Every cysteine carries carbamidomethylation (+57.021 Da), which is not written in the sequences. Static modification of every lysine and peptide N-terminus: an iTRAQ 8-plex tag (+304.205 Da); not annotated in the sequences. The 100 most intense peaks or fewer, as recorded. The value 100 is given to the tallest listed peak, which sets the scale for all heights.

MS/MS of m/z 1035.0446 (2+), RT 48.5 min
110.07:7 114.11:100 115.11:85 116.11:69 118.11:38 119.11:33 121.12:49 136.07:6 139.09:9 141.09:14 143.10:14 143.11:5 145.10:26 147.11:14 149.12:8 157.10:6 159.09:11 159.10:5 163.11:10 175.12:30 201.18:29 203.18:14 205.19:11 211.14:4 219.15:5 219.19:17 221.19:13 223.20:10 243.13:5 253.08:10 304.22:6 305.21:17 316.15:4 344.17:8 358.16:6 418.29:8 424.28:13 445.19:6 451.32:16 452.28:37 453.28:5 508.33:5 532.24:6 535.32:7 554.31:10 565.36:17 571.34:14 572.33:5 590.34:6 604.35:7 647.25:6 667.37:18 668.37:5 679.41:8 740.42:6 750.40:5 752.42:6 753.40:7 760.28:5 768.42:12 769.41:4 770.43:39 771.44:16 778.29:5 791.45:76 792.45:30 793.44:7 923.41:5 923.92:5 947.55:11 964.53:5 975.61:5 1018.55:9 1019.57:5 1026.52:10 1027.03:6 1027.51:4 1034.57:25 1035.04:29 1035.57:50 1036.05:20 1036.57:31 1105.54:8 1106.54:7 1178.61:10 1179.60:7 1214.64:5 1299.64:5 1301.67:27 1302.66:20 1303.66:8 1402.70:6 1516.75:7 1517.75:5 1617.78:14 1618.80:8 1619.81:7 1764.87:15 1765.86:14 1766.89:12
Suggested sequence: FTNTPVGYDQAPLWR
How sure: near certain, 99%
Modifications: only the fixed ones
Monoisotopic mass: 2068.0685 Da
Precursor error: +3.0 ppm
Matched intensity: 51%
Bonds covered: 8 of 14
Residues the ladder does not order: P5-V6, G7-D9, Q10-A11, P12-W14
Labelled peaks:
m/z 114.11: reporter ion
m/z 115.11: reporter ion
m/z 116.11: reporter ion
m/z 118.11: reporter ion
m/z 119.11: reporter ion
m/z 121.12: reporter ion
m/z 136.07: imm Y
m/z 159.09: imm W
m/z 175.12: y1
m/z 344.17: y2-17
m/z 424.28: a1
m/z 452.28: b1
m/z 453.28: b1 M+1
m/z 532.24: int(PVGYD)
m/z 535.32: b2-18
m/z 554.31: y4-17
m/z 571.34: y4
m/z 667.37: b3
m/z 668.37: b3 M+1
m/z 740.42: a4
m/z 750.40: b4-18
m/z 753.40: y6-17
m/z 768.42: b4
m/z 770.43: y6
m/z 771.44: y6 M+1
m/z 964.53: b6
m/z 1026.52: parent-17^2
m/z 1035.04: parent^2
m/z 1105.54: y9
m/z 1106.54: y9 M+1
m/z 1299.64: b9
m/z 1301.67: y11
m/z 1302.66: y11 M+1
m/z 1303.66: y11 M+2
m/z 1402.70: y12
m/z 1516.75: y13
m/z 1517.75: y13 M+1
m/z 1617.78: y14

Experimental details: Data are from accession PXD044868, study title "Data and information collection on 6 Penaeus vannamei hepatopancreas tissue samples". organism=Penaeus vannamei. Sample details: material: hepatopancreas; treatment: white spot syndrome virus infection; time: 12 h post infection. Protease for the digest: trypsin. These spectra were measured on Q Exactive HF.